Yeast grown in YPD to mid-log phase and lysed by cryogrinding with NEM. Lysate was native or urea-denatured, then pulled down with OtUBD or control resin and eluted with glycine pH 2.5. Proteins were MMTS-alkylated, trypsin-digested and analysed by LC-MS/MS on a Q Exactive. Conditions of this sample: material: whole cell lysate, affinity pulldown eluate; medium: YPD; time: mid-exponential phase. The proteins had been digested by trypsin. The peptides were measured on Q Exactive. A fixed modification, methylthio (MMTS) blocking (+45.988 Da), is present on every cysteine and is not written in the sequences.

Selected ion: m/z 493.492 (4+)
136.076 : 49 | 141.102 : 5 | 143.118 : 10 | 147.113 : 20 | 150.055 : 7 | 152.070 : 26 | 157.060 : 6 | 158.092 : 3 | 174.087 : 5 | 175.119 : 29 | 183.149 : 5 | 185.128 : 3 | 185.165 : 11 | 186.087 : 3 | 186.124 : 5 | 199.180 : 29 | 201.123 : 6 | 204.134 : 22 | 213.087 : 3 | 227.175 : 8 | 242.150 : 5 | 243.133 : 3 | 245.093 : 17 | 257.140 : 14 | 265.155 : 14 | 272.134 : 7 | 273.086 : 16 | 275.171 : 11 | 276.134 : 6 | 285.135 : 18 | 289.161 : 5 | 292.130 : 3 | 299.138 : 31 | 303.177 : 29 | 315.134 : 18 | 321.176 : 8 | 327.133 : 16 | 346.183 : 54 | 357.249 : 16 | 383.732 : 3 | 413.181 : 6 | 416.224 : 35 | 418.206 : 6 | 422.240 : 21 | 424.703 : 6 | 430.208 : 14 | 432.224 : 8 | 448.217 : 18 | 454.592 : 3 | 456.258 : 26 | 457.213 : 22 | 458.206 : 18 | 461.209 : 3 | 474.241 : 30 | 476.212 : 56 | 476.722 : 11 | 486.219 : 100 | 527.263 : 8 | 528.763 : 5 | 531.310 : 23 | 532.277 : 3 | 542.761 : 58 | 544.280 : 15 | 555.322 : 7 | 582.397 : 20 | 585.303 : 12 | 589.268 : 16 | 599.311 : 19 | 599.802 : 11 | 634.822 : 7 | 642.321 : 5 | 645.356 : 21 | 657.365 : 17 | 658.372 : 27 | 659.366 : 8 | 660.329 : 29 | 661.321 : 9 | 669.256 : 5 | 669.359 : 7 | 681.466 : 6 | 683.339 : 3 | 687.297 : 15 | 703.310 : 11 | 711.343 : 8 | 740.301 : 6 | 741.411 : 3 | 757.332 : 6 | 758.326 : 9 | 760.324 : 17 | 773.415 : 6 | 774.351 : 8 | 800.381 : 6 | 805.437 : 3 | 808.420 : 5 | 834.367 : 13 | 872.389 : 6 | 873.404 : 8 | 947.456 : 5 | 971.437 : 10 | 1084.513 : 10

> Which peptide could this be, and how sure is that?
HFSNDRVDIIANDQGNR
Conf.: 99%
Lower-ranked matches: none found

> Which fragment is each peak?
175.119 → y1+
289.161 → y2+
346.183 → y3+
474.241 → y4+
589.268 → y5+
703.310 → y6+
774.351 → y7+
285.135 → b2+
757.332 → b6+
971.437 → b8+
1084.513 → b9+
542.761 → b9++
634.822 → b11++
158.092 → y1-NH3+
272.134 → y2-NH3+
457.213 → y4-NH3+
257.140 → a2+

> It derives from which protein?
Heat shock protein SSA2 (SSA2, P10592), residues 18 to 34.